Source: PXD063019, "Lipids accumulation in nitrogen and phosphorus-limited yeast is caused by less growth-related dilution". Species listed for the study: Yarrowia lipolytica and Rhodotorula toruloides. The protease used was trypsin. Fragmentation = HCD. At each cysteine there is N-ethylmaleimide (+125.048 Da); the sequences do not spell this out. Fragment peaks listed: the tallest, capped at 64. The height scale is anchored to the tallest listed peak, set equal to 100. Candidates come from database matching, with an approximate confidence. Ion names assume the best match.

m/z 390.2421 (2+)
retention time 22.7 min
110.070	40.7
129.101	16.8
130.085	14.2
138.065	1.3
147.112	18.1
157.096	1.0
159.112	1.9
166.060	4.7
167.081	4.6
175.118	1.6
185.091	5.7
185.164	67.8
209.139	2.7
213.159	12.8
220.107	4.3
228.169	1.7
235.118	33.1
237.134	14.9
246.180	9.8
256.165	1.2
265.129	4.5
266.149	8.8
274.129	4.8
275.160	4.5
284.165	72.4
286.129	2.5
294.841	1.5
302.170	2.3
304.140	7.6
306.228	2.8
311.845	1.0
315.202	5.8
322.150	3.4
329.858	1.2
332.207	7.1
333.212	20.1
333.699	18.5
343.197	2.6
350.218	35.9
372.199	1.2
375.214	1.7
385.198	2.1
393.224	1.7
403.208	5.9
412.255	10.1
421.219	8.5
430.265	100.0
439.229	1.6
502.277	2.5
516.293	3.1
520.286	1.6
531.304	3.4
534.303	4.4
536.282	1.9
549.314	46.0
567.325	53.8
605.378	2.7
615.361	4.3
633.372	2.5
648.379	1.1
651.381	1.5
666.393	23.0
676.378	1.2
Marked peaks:
mz,ion
147.112,y1
246.180,y2
333.212,y3
430.265,y4
567.325,y5
284.165,y5²⁺
666.393,y6
333.699,y6²⁺
213.159,b2
350.218,b3
534.303,b5
633.372,b6
129.101,y1-H2O
130.085,y1-NH3
228.169,y2-H2O
315.202,y3-H2O
412.255,y4-H2O
549.314,y5-H2O
275.160,y5-H2O²⁺
648.379,y6-H2O
332.207,b3-H2O
516.293,b5-H2O
615.361,b6-H2O
185.164,a2
605.378,a6
157.096,internal-PS-CO
167.081,internal-PS-H2O
185.091,internal-PS
209.139,internal-VH-CO
235.118,internal-HP
237.134,internal-VH
304.140,internal-HPS-H2O
322.150,internal-HPS
421.219,internal-VHPS
110.070,H immonium
Candidate peptides: {"IVHPSVK": "almost certain, 99%"}
Modified residues: none; Error: -0.6 ppm; Backbone bonds with an ion: 6 of 6; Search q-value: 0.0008; Stretches of unproven order: none